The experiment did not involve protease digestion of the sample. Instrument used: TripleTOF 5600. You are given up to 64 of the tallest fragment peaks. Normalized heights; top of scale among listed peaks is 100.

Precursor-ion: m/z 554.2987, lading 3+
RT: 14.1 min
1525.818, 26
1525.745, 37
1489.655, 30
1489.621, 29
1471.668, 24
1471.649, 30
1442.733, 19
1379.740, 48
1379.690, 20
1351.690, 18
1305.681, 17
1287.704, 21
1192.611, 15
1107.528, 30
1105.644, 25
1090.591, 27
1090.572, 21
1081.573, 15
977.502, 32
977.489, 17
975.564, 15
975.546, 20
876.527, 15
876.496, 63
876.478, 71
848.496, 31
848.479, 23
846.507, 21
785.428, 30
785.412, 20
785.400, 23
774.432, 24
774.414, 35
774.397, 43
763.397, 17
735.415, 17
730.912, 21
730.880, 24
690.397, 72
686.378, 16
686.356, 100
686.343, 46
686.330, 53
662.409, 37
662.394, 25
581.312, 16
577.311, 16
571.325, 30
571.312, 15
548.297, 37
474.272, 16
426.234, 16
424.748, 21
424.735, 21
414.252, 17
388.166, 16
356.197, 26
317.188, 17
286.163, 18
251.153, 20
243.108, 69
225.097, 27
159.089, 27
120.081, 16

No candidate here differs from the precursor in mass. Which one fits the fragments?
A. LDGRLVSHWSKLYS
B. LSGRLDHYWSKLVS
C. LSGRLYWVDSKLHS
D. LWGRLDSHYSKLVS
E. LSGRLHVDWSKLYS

Answer: C

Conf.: 0.99
Matched peaks:
ion	m/z
b6	690.397
b7	876.478
y2	243.108
y6	686.343
y13^2+	774.397
precursor-H2O^3+	548.297
y5	571.325
imm W	159.089
y2-H2O	225.097
y3	356.197
y12^2+	730.880
a7	848.479
b9	1090.572
b11-H2O	1287.704
b8	975.546
y7	785.412
y12-H2O	1442.733
y5^2+	286.163
b11	1305.681
b4	414.252